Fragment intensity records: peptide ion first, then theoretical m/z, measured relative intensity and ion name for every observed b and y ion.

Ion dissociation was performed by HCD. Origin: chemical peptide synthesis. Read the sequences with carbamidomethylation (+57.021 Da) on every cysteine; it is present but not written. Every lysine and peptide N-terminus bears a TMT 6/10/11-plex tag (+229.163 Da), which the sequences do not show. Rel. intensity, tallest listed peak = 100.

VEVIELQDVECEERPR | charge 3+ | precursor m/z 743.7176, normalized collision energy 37
175.119 14 y1
214.640 24 y3^2
272.172 29 y2
279.161 18 y4^2
329.239 33 b1
423.698 19 y6^2
458.281 37 b2
488.219 7 y7^2
537.753 75 y8^2
557.350 52 b3
595.267 12 y9^2
670.434 46 b4
686.358 8 y5
715.838 25 y11^2
799.476 100 b5
846.389 11 y6
886.436 13 y14^2
912.560 25 b6
950.957 13 y15^2
975.431 10 y7
979.491 10 b14^2
1028.017 15 b15^2
1040.619 9 b7
1155.646 27 b8
1189.527 6 y9

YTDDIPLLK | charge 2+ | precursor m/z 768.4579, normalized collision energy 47
376.276 36 y1
393.234 24 b1
489.360 17 y2
494.281 8 b2
602.444 5 y3
609.308 27 b3
699.497 22 y4
724.335 100 b4
812.581 2 y5
837.419 9 b5
934.472 2 b6

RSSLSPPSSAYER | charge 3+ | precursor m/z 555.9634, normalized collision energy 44
175.119 100 y1
193.639 20 b1^2
237.155 13 b2^2
280.671 39 b3^2
304.162 10 y2
313.151 2 y5^2
337.213 6 b4^2
380.729 23 b5^2
386.271 14 b1
405.193 3 y7^2
429.256 12 b6^2
453.719 2 y8^2
467.225 11 y3
477.782 7 b7^2
538.262 11 y4
560.335 22 b3
564.814 4 b9^2
600.333 2 b10^2
625.294 27 y5
673.419 13 b4
712.326 54 y6
760.451 14 b5
809.379 91 y7
906.432 15 y8
993.464 4 y9
1280.612 1 y12

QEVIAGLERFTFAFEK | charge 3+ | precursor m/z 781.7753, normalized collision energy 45
120.081 51 imm F
358.229 51 b1
376.276 47 y1
486.274 4 y6^2
487.271 100 b2
505.318 22 y2
586.340 80 b3
613.359 3 b9^2
637.858 3 y8^2
652.387 25 y3
699.424 47 b4
723.424 23 y4
737.417 2 b11^2
770.461 27 b5
810.951 2 b12^2
822.951 1 y12^2
827.482 45 b6
846.470 2 b13^2
870.492 13 y5
879.493 1 y13^2
929.027 2 y14^2
940.567 12 b7
971.540 9 y6
993.549 3 y15^2
1069.609 8 b8
1118.608 9 y7
1274.709 2 y8
1757.979 1 y13

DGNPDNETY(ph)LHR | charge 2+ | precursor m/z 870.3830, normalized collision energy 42
175.119 100 y1
312.178 24 y2
345.197 64 b1
402.219 31 b2
425.262 10 y3
516.262 83 b3
613.314 9 b4
728.341 41 b5
769.339 17 y5
842.384 10 b6
971.427 12 b7
1012.425 24 y7
1072.474 8 b8
1224.505 8 y9
1395.569 10 y11